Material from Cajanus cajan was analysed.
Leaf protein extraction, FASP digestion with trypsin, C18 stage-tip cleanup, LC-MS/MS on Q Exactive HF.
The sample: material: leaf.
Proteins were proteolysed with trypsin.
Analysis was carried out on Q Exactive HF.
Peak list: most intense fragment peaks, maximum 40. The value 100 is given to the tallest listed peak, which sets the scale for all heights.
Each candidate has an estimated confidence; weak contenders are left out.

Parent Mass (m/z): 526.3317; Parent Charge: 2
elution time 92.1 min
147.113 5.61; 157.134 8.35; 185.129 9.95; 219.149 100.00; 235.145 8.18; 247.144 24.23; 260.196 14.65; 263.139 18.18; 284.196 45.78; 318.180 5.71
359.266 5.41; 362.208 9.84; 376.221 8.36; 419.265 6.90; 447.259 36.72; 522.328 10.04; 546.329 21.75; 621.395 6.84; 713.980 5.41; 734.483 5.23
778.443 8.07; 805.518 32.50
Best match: FVAIVYVLK (99%)
Modifications: none
Formula: C54H86N10O11
Monoisotopic mass: 1050.6478 Da
Precursor error: +1.0 ppm
Matched intensity: 89%
Bonds covered: 7 of 8
Source protein: Elongation factor Tu (KK1_008841, A0A151TRI0)
Protein positions: 386-394
Organism: Cajanus cajan
Residues whose order the peaks leave open: F1-V2
Fragment ions: {"147.11": "y1", "260.20": "y2", "359.27": "y3", "522.33": "y4", "621.40": "y5", "734.48": "y6", "805.52": "y7", "247.14": "b2", "318.18": "b3", "219.15": "a2", "157.13": "int. AI-CO", "185.13": "int. AI", "235.15": "int. VY-CO", "263.14": "int. VY", "284.20": "int. VAI", "362.21": "int. VYV", "376.22": "int. IVY", "447.26": "int. AIVY"}